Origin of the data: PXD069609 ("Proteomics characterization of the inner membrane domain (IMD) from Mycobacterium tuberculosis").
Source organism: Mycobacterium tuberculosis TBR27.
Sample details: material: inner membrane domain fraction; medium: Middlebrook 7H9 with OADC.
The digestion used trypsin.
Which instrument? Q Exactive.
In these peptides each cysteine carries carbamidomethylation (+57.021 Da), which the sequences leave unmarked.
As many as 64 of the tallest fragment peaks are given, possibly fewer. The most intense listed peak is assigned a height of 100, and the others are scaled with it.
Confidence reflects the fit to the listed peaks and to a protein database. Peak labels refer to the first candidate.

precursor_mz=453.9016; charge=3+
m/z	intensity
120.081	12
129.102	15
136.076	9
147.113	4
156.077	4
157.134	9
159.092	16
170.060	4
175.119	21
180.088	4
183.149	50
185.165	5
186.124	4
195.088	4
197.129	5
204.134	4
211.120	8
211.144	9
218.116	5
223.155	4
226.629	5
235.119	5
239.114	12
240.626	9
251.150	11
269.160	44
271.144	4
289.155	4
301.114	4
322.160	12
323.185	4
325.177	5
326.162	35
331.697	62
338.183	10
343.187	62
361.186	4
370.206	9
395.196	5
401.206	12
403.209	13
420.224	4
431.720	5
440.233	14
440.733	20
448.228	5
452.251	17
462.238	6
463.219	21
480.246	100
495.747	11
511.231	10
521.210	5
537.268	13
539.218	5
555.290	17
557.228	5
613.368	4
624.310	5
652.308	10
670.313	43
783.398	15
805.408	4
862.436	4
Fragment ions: 159.092 (imm W), 183.149 (int PL-CO), 211.120 (int TH-CO), 211.144 (int PL), 235.119 (int HP), 239.114 (int TH), 240.626 (b3++), 251.150 (y2-H2O), 269.160 (y2), 289.155 (b4++), 301.114 (int DGQ), 325.177 (b2-H2O), 326.162 (b2-NH3), 343.187 (b2), 370.206 (y3), 403.209 (b6++), 431.720 (b7++), 440.733 (y8++), 448.228 (precursor-NH3+++), 452.251 (a3), 462.238 (b3-H2O), 463.219 (b3-NH3), 480.246 (b3), 495.747 (b8++), 537.268 (y5-H2O), 555.290 (y5), 652.308 (y6-H2O), 670.313 (y6), 783.398 (y7), 805.408 (b6), 862.436 (b7)
First choice: WRHPLDGQTHL - 99%
PTMs: none
Formula: C61H90N20O16
Cleavages seen: 8 of 10
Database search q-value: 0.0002
From protein: Ribonuclease VapC43 (vapC43, P9WF55)
Protein's organism: Mycobacterium tuberculosis
Neutral mass: 1358.683 Da